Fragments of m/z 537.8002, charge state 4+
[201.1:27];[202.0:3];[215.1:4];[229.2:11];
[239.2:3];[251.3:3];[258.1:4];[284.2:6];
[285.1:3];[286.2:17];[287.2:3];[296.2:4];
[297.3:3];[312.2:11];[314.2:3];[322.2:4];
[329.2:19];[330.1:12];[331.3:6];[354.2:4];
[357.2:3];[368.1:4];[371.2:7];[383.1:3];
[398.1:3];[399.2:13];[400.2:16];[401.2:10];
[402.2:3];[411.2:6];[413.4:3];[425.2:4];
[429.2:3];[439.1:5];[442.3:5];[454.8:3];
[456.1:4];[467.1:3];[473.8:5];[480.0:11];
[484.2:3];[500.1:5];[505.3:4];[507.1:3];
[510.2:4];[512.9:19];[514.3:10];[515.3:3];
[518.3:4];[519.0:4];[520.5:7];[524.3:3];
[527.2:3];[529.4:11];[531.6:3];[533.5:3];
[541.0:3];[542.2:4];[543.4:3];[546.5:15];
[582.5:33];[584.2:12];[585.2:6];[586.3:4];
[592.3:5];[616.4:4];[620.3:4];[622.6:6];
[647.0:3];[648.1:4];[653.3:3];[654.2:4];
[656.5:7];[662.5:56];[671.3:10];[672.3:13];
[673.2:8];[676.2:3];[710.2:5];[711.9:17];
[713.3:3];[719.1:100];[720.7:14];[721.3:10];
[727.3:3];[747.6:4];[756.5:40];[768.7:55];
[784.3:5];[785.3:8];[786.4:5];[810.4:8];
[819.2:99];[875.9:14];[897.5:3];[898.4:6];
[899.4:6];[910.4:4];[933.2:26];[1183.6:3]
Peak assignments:
ion	m/z
y4	442.3
y5 +S	529.4
y8 +PFH	910.4
y10^2 +PR	582.5
y11^2 +C[Carbamidomethyl]	662.5
y12^2 +I	719.1
y12^3	480.0
y13^2 +V	768.7
y13^3	512.9
y14^2 +T	819.2
y14^3	546.5
y15^2 +I	875.9
y15^3	584.2
y16^2 +D	933.2
b3 +LGL	284.2
b4 +D	399.2
Suggested sequence: LGLDITVIC[Carbamidomethyl]PRPFHSAPVR (99%)
Elemental formula: C97H158N28O25S; Mass error: +2.0 ppm; Matched intensity: 48%; Cleavages seen: 10 of 18; From protein: Putative teichuronic acid biosynthesis glycosyltransferase TuaC (tuaC, O32272); Species: Bacillus subtilis; Precursor neutral mass: 2147.172 Da; Residues the ladder does not order: L1-L3, P10-R11, P12-H14, A16-R19

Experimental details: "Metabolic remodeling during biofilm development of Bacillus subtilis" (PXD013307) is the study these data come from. The biological material was derived from Bacillus subtilis subsp. subtilis NCIB 3610 = ATCC 6051 = DSM 10. Time-resolved study of metabolic remodeling during pellicle biofilm development in Bacillus subtilis, combining metabolomics, transcriptomics and proteomics. Biofilm cells were sampled at time points from 8 to 32 hours of growth; these runs are proteomic analyses of late biofilm time points. Recorded for this sample: strain: NCIB 3610; material: pellicle biofilm cells; time: 28 h. The peptides result from digestion with trypsin. Fragmentation mode: HCD. Expect fragment mass errors of up to 0.5 m/z.